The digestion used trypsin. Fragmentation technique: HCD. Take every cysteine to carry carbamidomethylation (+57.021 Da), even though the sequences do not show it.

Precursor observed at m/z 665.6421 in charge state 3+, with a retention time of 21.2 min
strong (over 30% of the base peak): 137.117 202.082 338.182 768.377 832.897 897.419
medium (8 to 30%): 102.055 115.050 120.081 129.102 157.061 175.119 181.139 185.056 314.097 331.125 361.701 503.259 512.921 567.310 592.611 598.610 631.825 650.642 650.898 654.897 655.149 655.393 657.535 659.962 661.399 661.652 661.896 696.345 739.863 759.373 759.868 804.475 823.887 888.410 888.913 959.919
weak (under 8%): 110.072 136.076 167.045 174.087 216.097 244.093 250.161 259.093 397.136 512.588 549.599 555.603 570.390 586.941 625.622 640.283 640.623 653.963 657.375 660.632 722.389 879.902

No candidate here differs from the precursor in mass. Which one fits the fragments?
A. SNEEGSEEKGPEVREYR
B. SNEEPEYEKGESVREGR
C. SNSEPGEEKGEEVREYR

Best fit: A

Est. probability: 99%
Peak identities: 102.055 (imm. E), 136.076 (imm. Y), 174.087 (a2), 175.119 (y1), 185.056 (b2-NH3), 202.082 (b2), 216.097 (int(NE-CO)), 244.093 (int(NE)), 259.093 (int(EE)), 314.097 (b3-NH3), 331.125 (b3), 338.182 (y2), 361.701 (y5 2+), 503.259 (y8 2+), 555.603 (y14 3+), 567.310 (y9 2+), 631.825 (y10 2+), 659.962 (p-NH3 3+), 696.345 (y11 2+), 722.389 (y5), 739.863 (y12 2+), 759.373 (y13-H2O 2+), 759.868 (y13-NH3 2+), 768.377 (y13 2+), 823.887 (y14-H2O 2+), 832.897 (y14 2+), 888.410 (y15-H2O 2+), 888.913 (y15-NH3 2+), 897.419 (y15 2+)